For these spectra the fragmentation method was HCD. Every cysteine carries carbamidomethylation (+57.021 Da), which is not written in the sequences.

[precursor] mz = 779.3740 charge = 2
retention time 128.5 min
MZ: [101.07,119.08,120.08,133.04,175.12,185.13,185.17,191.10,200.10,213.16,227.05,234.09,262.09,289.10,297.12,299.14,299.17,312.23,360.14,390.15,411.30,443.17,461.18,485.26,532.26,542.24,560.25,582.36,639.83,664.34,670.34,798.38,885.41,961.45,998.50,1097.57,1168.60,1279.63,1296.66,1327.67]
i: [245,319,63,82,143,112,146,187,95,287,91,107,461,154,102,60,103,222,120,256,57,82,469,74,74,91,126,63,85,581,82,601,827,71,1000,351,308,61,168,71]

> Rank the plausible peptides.
TCQAVLSPSEYFR (near certain)

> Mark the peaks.
- 101.07: imm Q
- 120.08: imm F
- 133.04: imm C(cam)
- 175.12: y1
- 185.17: VL-CO internal
- 200.10: QA internal
- 213.16: VL internal
- 234.09: a2
- 262.09: b2
- 289.10: CQ internal
- 299.17: QAV internal
- 360.14: CQA internal
- 390.15: b3
- 443.17: b4-H2O
- 461.18: b4
- 485.26: y3
- 532.26: a5
- 542.24: b5-H2O
- 560.25: b5
- 639.83: y11-H2O++
- 798.38: y6
- 885.41: y7
- 998.50: y8
- 1097.57: y9
- 1168.60: y10
- 1279.63: y11-NH3
- 1296.66: y11

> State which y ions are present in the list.
y1, y3, y6, y7, y8, y9, y10 and y11.

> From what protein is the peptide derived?
IgGFc-binding protein (FCGBP, Q9Y6R7), residues 5062 to 5074.

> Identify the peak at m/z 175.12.
That's y1 at m/z 175.12, in other words the last residue (R), charge 1+.

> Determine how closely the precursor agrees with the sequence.
Expected m/z 779.3719; deviation +2.6 ppm.